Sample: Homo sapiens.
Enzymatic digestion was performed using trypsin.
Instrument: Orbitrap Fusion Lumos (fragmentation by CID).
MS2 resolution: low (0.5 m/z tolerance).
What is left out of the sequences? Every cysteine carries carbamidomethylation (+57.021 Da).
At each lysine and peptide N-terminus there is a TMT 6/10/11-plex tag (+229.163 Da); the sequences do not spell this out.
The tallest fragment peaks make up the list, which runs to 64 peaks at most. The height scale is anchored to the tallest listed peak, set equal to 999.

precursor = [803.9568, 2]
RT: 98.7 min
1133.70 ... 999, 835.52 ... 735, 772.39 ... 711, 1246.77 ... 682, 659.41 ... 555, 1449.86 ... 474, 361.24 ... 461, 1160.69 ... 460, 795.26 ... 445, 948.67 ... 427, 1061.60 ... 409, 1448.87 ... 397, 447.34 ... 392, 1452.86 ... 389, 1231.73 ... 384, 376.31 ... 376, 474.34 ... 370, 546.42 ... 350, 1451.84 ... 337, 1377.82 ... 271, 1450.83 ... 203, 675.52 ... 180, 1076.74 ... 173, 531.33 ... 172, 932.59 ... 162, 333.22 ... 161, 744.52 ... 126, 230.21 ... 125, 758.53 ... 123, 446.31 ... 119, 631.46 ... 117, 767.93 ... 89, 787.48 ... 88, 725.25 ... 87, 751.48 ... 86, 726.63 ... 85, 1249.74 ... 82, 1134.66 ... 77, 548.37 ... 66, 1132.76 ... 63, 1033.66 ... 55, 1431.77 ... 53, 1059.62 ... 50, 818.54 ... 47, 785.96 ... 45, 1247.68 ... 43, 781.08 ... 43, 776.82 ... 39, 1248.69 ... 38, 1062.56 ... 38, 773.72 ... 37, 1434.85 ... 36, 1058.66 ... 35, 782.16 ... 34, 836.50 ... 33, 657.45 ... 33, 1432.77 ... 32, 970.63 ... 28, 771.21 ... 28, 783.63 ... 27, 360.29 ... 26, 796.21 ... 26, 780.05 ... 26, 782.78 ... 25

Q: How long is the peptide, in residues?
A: A total of 10 residues.

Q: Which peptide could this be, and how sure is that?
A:
1. MIGQICEVAK, probability 0.99

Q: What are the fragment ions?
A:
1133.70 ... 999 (y8), 835.52 ... 735 (y5), 772.39 ... 711 (b5), 1246.77 ... 682 (y9), 659.41 ... 555 (b4), 1449.86 ... 474 (?), 361.24 ... 461 (b1), 1160.69 ... 460 (b8), 795.26 ... 445 (precursor-H2O²⁺), 948.67 ... 427 (y6), 1061.60 ... 409 (b7), 1448.87 ... 397 (?), 447.34 ... 392 (y2), 1452.86 ... 389 (?), 1231.73 ... 384 (b9), 376.31 ... 376 (y1), 474.34 ... 370 (b2), 546.42 ... 350 (y3), 1451.84 ... 337 (?), 1377.82 ... 271 (?), 1450.83 ... 203 (?), 675.52 ... 180 (y4), 1076.74 ... 173 (y7), 531.33 ... 172 (b3), 932.59 ... 162 (b6), 333.22 ... 161 (a1), 744.52 ... 126 (a5), 230.21 ... 125 (?), 758.53 ... 123 (?), 446.31 ... 119 (a2), 631.46 ... 117 (a4), 767.93 ... 89 (?), 787.48 ... 88 (?), 725.25 ... 87 (?), 751.48 ... 86 (?), 726.63 ... 85 (?), 1249.74 ... 82 (?), 1134.66 ... 77 (y8 isotope), 548.37 ... 66 (?), 1132.76 ... 63 (a8), 1033.66 ... 55 (a7), 1431.77 ... 53 (?), 1059.62 ... 50 (y7-NH3), 818.54 ... 47 (y5-NH3), 785.96 ... 45 (?), 1247.68 ... 43 (y9 isotope), 781.08 ... 43 (?), 776.82 ... 39 (?), 1248.69 ... 38 (?), 1062.56 ... 38 (b7 isotope), 773.72 ... 37 (?), 1434.85 ... 36 (?), 1058.66 ... 35 (y7-H2O), 782.16 ... 34 (?), 836.50 ... 33 (y5 isotope), 657.45 ... 33 (y4-H2O), 1432.77 ... 32 (?), 970.63 ... 28 (?), 771.21 ... 28 (?), 783.63 ... 27 (?), 360.29 ... 26 (?), 796.21 ... 26 (?), 780.05 ... 26 (?), 782.78 ... 25 (?)

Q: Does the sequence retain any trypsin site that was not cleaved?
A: No missed cleavages.

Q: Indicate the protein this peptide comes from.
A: Tuberin (TSC2, P49815), residues 60 to 69.

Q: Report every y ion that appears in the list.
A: y1, y2, y3, y4, y5, y6, y7, y8 and y9.